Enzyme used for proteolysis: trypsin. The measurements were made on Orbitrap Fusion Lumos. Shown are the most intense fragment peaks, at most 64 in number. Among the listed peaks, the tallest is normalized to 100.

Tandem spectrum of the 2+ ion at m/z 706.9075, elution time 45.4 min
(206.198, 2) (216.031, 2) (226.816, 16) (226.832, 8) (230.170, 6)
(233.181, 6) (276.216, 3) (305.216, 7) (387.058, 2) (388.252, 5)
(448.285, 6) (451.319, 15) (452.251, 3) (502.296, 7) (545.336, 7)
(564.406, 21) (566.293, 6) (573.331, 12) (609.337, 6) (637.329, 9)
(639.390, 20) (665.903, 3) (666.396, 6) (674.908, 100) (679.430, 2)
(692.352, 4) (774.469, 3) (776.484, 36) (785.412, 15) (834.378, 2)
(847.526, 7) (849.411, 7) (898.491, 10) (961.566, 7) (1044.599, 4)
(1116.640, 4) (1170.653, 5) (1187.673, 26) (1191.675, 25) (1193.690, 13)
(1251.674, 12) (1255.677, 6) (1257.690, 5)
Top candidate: [+304.2071]-M[+15.9949]NAPDIK[+304.2071]
Confidence in the match: high
Mods: a TMTpro tag on the N-terminus, oxidation on M1 and a TMTpro tag on K7; Theoretical neutral mass: 1411.7990 Da; Mass error: +1.0 ppm; Matched intensity: 57%; Bond coverage: 6 of 6; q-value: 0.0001; Order taken from the database: none
Explained peaks: cleaved tag = 305.22, y1 = 451.32, b1 = 452.25, b2-CH4SO = 502.30, y2 = 564.41, b2 = 566.29, b3-CH4SO = 573.33, a3 = 609.34, b3 = 637.33, parent-CH4SO²⁺ = 674.91, y3 = 679.43, y4 = 776.48, b5-CH4SO = 785.41, y5 = 847.53, b5 = 849.41, b6-CH4SO = 898.49, y6 = 961.57